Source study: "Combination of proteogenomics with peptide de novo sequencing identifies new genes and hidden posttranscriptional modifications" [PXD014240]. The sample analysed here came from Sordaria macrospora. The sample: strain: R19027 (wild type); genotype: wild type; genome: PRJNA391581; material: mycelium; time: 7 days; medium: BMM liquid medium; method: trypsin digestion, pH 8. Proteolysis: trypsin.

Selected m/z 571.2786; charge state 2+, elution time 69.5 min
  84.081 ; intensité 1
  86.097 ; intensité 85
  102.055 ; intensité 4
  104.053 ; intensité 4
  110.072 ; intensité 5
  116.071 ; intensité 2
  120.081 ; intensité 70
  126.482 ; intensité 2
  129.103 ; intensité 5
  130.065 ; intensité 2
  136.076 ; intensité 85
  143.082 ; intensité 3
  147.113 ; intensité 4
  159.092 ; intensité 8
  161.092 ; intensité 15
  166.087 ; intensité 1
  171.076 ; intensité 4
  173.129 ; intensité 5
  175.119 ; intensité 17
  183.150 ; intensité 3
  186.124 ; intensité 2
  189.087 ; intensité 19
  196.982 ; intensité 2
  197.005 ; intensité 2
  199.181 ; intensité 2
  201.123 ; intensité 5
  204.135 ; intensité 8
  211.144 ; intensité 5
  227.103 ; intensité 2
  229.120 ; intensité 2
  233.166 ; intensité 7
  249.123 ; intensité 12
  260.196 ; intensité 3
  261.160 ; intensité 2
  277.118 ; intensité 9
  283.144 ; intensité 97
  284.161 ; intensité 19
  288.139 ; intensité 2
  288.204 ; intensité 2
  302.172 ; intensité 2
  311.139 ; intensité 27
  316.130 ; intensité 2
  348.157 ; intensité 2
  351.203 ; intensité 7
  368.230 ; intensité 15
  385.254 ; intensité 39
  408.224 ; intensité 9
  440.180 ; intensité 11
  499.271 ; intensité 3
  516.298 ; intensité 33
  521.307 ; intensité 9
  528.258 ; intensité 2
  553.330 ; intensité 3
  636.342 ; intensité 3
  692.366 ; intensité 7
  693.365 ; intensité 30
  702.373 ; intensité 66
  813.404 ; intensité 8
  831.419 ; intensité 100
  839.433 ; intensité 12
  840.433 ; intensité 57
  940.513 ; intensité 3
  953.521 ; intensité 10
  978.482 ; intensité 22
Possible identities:
#1 YFEWMPIR, probability 0.99
Elemental formula: C56H76N12O12S
Monoisotopic mass: 1140.5426 Da
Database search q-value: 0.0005
Precursor neutral mass: 1140.543 Da
Cleavage: one end was not made by the enzyme
Stretches of unproven order: none
Peak assignments: 175.119 is y1 | 288.204 is y2 | 385.254 is y3 | 516.298 is y4 | 702.373 is y5 | 831.419 is y6 | 978.482 is y7 | 311.139 is b2 | 440.180 is b3 | 368.230 is y3-17 | 499.271 is y4-17 | 813.404 is y6-18 | 283.144 is a2 | 183.150 is PI-28 internal | 211.144 is PI internal | 249.123 is FE-28 internal | 277.118 is FE internal | 316.130 is EW internal | 86.097 is immonium L/I | 102.055 is immonium E | 104.053 is immonium M | 120.081 is immonium F | 136.076 is immonium Y | 159.092 is immonium W